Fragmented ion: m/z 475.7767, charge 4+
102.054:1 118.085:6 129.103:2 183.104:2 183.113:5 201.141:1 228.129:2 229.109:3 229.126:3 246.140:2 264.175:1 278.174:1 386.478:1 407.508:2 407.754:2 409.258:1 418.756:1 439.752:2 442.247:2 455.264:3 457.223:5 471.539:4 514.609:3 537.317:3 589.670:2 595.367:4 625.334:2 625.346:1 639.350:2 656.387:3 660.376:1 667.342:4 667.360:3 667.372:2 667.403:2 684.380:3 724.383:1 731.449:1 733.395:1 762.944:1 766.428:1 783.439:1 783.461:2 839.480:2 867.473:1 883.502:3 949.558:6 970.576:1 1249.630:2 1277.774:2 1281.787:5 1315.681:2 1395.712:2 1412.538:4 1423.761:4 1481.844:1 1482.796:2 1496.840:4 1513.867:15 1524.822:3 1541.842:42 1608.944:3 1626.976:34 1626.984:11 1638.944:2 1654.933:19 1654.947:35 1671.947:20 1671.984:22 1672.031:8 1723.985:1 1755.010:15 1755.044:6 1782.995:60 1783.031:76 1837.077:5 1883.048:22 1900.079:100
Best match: RLREEVTKLRMELQV
How sure: almost certain, 99%
PTMs: none
Molecular formula: C81H146N26O24S
Theoretical neutral mass: 1899.0724 Da
Error: +2.8 ppm
Intensity explained: 47%
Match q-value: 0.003
Protein's organism: Homo sapiens
Neutral mass: 1899.078 Da
Order taken from the database: R1-E4, T7-R10, M11-E12
Explained peaks: 102.054 [E immonium] | 118.085 [y1] | 246.140 [y2] | 278.174 [b4 2+] | 537.317 [b4-H2O] | 667.360 [b5-NH3] | 684.380 [b5] | 766.428 [b6-NH3] | 783.439 [b6] | 867.473 [b7-NH3] | 883.502 [b14-NH3 2+] | 1281.787 [b10] | 1513.867 [a12] | 1524.822 [b12-NH3] | 1541.842 [b12] | 1654.947 [b13] | 1755.010 [a14] | 1782.995 [b14] | 1900.079 [prec]

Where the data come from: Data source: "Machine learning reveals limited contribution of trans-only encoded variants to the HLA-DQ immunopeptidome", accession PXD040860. The sample originates from Homo sapiens. Sample conditions: run type: fraction series; strain: IHW09031; material: HLA-homozygous B lymphoblastoid cells; medium: RPMI with 15% fetal bovine serum and sodium pyruvate; extract: HLA-DQ-bound peptides (SPVL3 antibody affinity eluate); fraction: RP-HPLC fraction 22. The analysis was done without digesting the sample with a protease. Acquired on TripleTOF 5600.